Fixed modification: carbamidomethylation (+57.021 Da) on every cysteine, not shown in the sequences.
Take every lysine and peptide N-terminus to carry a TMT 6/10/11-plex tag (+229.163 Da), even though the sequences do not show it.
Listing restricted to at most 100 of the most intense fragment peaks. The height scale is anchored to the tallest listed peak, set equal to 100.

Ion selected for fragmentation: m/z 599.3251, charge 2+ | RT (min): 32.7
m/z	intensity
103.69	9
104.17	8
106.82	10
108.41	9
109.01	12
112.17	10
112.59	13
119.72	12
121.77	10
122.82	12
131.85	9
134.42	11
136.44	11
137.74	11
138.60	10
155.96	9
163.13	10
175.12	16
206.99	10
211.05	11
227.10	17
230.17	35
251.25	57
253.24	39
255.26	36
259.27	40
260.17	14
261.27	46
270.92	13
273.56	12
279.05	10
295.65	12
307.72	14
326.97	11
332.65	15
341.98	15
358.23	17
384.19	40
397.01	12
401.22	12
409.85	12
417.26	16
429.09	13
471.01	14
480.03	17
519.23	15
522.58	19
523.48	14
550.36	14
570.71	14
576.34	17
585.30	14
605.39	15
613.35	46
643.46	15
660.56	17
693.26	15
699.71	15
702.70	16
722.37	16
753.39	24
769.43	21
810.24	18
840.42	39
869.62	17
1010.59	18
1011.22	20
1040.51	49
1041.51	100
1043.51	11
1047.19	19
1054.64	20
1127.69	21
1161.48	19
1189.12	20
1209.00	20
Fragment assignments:
175.12: y1+ +R
401.22: y3+ +PE
585.30: y5+ +PS
753.39: y7+ +PA
840.42: y8+ +S
358.23: b1+ +Q
613.35: b4+ +SPA
384.19: y3-NH3+
417.26: a2+
230.17: whole tag
Shortlist:
* QSPAPSPER - probable, 95%
Modifications: only the fixed ones; Molecular formula: C48[13C]4H85N14[15N]O17; Intensity explained: 18%; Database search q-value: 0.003; Protein: STE20-like kinase (MGAL_10B065022, A0A8B6CCH4); Location: 464-472; Taxon: Mytilus galloprovincialis; Observed mass: 1196.636 Da; Stretches of unproven order: P3-A4, P5-S6, P7-E8

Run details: Sampled organism(s): Mytilus galloprovincialis. The sample: run type: fraction series; material: gills; mixed conditions: control, solvent control (acetone) and TDCPP 10 µg/L at 7 and 28 days; extract: high pH reversed-phase peptide fraction; fraction: fraction 2. Enzyme: trypsin. Instrument: LTQ Orbitrap Elite.